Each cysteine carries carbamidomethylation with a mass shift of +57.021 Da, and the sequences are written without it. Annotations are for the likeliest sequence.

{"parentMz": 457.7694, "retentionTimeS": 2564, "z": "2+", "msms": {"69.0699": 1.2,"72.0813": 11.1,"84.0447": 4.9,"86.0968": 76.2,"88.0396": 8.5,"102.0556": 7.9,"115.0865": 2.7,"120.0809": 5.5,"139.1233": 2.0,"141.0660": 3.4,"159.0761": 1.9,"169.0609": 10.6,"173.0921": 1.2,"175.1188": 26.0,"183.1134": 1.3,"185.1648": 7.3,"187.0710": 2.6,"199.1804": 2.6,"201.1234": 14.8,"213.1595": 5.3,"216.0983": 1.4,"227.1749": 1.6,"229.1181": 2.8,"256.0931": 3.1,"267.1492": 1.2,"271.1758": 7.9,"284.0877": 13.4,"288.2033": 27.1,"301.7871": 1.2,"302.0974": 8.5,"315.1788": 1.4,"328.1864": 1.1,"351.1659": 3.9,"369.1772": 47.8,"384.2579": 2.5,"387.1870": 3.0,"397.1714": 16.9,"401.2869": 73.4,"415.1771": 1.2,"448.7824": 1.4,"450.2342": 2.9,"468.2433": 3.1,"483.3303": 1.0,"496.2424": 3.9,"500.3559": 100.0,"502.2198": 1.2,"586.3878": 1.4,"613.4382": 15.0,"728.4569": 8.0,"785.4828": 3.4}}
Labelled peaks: 500.3559 (y4); 86.0968 (immonium L/I); 401.2869 (y3); 288.2033 (y2); 175.1188 (y1); 397.1714 (b4-H2O); 613.4382 (y5); 201.1234 (internal DI-CO); 284.0877 (b3-H2O); 72.0813 (immonium V); 169.0609 (b2-H2O); 88.0396 (immonium D); 302.0974 (b3); 728.4569 (y6); 271.1758 (y2-NH3); 102.0556 (a1); 185.1648 (internal IV-CO); 213.1595 (internal IV); 84.0447 (immonium E-H2O); 496.2424 (b5-H2O); 785.4828 (y7); 387.1870 (a4); 229.1181 (internal DI); 199.1804 (internal IL-CO); 187.0710 (b2); 384.2579 (y3-NH3); 159.0761 (a2); 227.1749 (internal IL); 415.1771 (b4); 328.1864 (internal DIV); 483.3303 (y4-NH3)
Putative IDs:
1. EGDIVILR (99%)
Modifications: none; Elemental formula: C40H71N11O13; Calculated monoisotopic mass: 913.5233 Da; Mass error: +1.1 ppm; Share of listed intensity explained: 84%; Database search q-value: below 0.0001; Source protein: DNA replication complex GINS protein SLD5 (SMACR_04856, A0A8S8ZWF6); Order not shown by the fragments: none

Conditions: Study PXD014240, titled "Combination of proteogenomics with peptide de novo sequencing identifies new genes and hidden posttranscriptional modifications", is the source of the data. The biological source of the sample is Sordaria macrospora. Recorded for this sample: strain: R19027 (wild type); genotype: wild type; genome: PRJNA391581; material: mycelium; time: 7 days; medium: BMM liquid medium; method: trypsin digestion, pH 8. Proteins were digested with trypsin.